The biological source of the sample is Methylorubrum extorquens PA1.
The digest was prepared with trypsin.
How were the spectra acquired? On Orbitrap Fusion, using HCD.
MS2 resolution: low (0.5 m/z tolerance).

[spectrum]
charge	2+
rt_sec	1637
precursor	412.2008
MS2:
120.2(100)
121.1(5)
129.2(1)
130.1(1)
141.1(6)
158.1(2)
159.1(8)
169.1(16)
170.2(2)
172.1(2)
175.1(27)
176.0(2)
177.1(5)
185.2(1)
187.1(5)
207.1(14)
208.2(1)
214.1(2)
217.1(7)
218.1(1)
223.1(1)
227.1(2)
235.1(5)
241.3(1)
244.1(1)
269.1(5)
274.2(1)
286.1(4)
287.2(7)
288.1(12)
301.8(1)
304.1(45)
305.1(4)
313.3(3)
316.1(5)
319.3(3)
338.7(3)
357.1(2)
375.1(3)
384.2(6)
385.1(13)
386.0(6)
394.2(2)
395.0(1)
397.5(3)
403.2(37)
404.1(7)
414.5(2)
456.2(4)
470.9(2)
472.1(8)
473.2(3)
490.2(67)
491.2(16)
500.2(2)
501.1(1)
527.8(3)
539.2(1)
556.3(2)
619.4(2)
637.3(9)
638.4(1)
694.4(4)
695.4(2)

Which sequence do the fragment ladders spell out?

Neutral mass 822.387 Da (precursor m/z 412.2008, 2+).

y series, reading in from the C-terminus, initial value water plus a proton (19.018):
y1 175.1: +156.1 = R
y2 304.1: +129.0 = E
y ion 490.2: +186.1 = a gap that fits W, or A + D, or E + G, or S + V (order open)
y ion 637.3: +147.1 = F
y ion 694.4: +57.1 = G
Gap from the last y ion to MH+: 129.0 = E

Together the steps give EGF{186.1}ER, with each open stretch written as its mass.

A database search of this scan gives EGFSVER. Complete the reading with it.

186.1 Da is SV, whose residues add up to 186.100.
The whole peptide comes to 822.387 Da, against 822.387 measured.

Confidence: 0.99
Annotated peaks: 175.1 y1, 304.1 y2, 490.2 y4, 637.3 y5, 694.4 y6, 187.1 b2, 286.1 y2-H2O, 287.2 y2-NH3, 385.1 y3-H2O, 472.1 y4-H2O, 169.1 b2-H2O, 316.1 b3-H2O, 159.1 a2, 120.2 imm F, 491.2 y4 M+1, 638.4 y5 M+1, 695.4 y6 M+1